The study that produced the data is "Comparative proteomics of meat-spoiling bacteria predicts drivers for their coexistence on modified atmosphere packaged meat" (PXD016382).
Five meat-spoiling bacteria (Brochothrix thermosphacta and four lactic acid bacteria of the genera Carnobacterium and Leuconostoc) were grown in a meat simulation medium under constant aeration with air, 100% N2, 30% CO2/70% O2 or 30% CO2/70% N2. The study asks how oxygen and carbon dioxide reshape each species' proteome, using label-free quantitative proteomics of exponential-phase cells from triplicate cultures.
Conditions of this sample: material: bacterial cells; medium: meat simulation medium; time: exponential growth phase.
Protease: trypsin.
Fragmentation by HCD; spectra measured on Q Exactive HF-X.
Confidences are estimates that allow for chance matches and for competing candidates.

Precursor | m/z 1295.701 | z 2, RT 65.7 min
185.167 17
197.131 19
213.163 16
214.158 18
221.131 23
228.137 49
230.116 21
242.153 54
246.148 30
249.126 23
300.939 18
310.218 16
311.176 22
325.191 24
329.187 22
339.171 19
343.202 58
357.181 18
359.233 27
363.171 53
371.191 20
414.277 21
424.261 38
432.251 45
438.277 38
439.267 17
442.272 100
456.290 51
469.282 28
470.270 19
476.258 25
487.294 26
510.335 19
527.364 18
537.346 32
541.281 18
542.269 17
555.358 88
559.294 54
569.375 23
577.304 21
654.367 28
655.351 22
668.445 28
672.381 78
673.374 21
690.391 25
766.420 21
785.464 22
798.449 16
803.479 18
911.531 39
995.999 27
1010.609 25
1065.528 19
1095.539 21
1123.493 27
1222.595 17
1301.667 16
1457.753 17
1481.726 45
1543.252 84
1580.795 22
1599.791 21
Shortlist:
1. LVSAAILNEVVGSDHC[+57.0215]PVELQINL | 0.90
PTMs: carbamidomethylation on C16
Elemental formula: C113H188N30O37S
Calculated monoisotopic mass: 2589.3472 Da
Bond coverage: 10 of 23
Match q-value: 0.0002
Organism: Carnobacterium maltaromaticum
Observed mass: 2589.387 Da
Order not shown by the fragments: L1-V2, S3-A5, N8-E9, G12-L20, N23-L24
Explained peaks:
185.167 17 a2
197.131 19 unassigned
213.163 16 b2
214.158 18 unassigned
221.131 23 unassigned
228.137 49 y2-H2O
230.116 21 internal SAA
242.153 54 unassigned
246.148 30 y2
249.126 23 unassigned
300.939 18 unassigned
310.218 16 unassigned
311.176 22 unassigned
325.191 24 unassigned
329.187 22 internal VSAA
339.171 19 internal LNE-H2O
343.202 58 internal SAAI
357.181 18 internal LNE
359.233 27 y3
363.171 53 unassigned
371.191 20 unassigned
414.277 21 a5
424.261 38 b5-H2O
432.251 45 unassigned
438.277 38 unassigned
439.267 17 unassigned
442.272 100 b5
456.290 51 unassigned
469.282 28 y4-H2O
470.270 19 y4-NH3
476.258 25 unassigned
487.294 26 y4
510.335 19 unassigned
527.364 18 a6
537.346 32 b6-H2O
541.281 18 unassigned
542.269 17 unassigned
555.358 88 b6
559.294 54 unassigned
569.375 23 unassigned
577.304 21 unassigned
654.367 28 unassigned
655.351 22 unassigned
668.445 28 b7
672.381 78 unassigned
673.374 21 unassigned
690.391 25 unassigned
766.420 21 unassigned
785.464 22 unassigned
798.449 16 unassigned
803.479 18 unassigned
911.531 39 b9
995.999 27 unassigned
1010.609 25 b10
1065.528 19 unassigned
1095.539 21 unassigned
1123.493 27 unassigned
1222.595 17 unassigned
1301.667 16 unassigned
1457.753 17 unassigned
1481.726 45 y13
1543.252 84 unassigned
1580.795 22 y14
1599.791 21 unassigned